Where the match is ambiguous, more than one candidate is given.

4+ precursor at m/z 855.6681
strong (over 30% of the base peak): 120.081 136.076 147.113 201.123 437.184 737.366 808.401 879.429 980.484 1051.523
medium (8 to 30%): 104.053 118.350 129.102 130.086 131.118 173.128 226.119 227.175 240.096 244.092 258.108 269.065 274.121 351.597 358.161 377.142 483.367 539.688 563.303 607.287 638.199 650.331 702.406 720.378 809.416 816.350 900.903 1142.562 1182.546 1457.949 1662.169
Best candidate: VRDIKEKLC[Carbamidomethyl]YVALDFEQ[Deamidated]EMATAASSSSLEK
Confidence in the match: 50%
Close rivals: VRDIKEKLC[Carbamidomethyl]YVALDFEQEMATAASSSSLEK picked at isotope +1 (confidence 40%)
A deamidated peptide is hard to tell from a heavier isotope of the unmodified one.
Fragment ions for the first candidate: y1 at 147.113, y5 at 563.303, y6 at 650.331, y7 at 737.366, y8 at 808.401, y9 at 879.429, y10 at 980.484, y11 at 1051.523, y12 at 1182.546, y1-H2O at 129.102, y1-NH3 at 130.086, internal SL-CO at 173.128, internal SL at 201.123, internal LC[Carbamidomethyl] at 274.121, internal LC[Carbamidomethyl]Y at 437.184, immonium M at 104.053, immonium F at 120.081, immonium Y at 136.076

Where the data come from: The origin of the sample is Homo sapiens. Shotgun proteomics response profiling was used to characterise the mechanisms of action of anticancer metallodrugs in colon carcinoma cell lines. This dataset holds the cytoplasmic proteome of SW480 cells treated with the metallodrug KP772, three biological replicates each injected twice. Conditions of this sample: strain: SW480; material: cells; extract: cytoplasmic fraction; treatment: KP772; method: shotgun LC-MS/MS, Q Exactive. Dissociation method: HCD.